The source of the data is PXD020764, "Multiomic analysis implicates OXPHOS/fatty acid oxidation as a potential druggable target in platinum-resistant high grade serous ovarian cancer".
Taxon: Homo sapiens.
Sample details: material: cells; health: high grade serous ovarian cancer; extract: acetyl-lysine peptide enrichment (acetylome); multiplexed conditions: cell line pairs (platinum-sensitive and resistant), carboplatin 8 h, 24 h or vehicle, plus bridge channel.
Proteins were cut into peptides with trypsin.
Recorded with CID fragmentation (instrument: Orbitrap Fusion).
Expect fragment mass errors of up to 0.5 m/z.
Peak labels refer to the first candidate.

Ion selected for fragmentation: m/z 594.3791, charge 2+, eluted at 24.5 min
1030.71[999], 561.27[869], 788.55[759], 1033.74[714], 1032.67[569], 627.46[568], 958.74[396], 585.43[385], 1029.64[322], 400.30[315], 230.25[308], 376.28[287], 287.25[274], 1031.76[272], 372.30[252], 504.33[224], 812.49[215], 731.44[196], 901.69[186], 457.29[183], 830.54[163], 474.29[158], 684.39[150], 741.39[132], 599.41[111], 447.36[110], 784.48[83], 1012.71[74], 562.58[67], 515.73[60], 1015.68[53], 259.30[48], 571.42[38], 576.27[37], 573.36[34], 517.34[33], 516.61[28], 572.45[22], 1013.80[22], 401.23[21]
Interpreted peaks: y(1) +K(+229.16) at 376.28 | y(2) +A at 447.36 | y(3) +G at 504.33 | y(4) +G at 561.27 | y(5) +K(+42.01) at 731.44 | y(6) +G at 788.55 | y(7) +L at 901.69 | b(1) +(+229.16)-G at 287.25 | b(2) +L at 400.30 | b(3) +G at 457.29 | b(4) +K(+42.01) at 627.46 | b(5) +G at 684.39 | b(6) +G at 741.39 | b(7) +A at 812.49 | a(1) at 259.30 | a(2) at 372.30 | a(4) at 599.41 | a(7) at 784.48 | precursor-18^2 at 585.43 | b(2) isotope at 401.23
Putative IDs:
1. (+229.16)-GLGK(+42.01)GGAK(+229.16): 99%
Modifications: a TMT 6/10/11-plex tag on the N-terminus, acetylation on K4 and a TMT 6/10/11-plex tag on K8
Calculated monoisotopic mass: 1186.7440 Da
Share of listed intensity explained: 55%
Bond coverage: 7 of 7
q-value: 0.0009
Order not fixed by the main ion series: none